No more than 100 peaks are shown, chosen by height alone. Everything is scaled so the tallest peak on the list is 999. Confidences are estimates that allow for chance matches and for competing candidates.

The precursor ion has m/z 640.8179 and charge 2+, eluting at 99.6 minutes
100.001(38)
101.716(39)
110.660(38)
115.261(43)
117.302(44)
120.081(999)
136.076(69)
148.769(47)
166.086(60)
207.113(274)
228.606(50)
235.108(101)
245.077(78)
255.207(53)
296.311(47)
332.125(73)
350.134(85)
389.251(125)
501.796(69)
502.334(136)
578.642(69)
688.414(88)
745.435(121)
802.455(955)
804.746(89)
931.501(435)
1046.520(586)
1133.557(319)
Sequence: FSDEGGWLTRL (99%)
Elemental formula: C58H85N15O18; Intensity explained: 85%; Bonds covered: 8 of 10; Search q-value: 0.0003; Taxon: Homo sapiens; Neutral mass: 1279.621 Da
Fragment assignments:
imm. F	120.08
a2+	207.11
b2+	235.11
internal-DE	245.08
b3-H2O+	332.13
b3+	350.13
y3+	389.25
y4+	502.33
y5+	688.41
y6+	745.44
y7+	802.46
y8+	931.50
y9+	1046.52
y10+	1133.56

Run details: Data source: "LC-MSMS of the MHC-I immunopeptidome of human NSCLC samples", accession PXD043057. The sample analysed here came from Homo sapiens. Experimental condition: material: lung tumor tissue; clinical group: non-small cell lung carcinoma; extract: MHC class I immunoprecipitation (W6/32), eluted peptides. The peptides were analyzed without enzymatic digestion. What were the spectra measured on? orbitrap.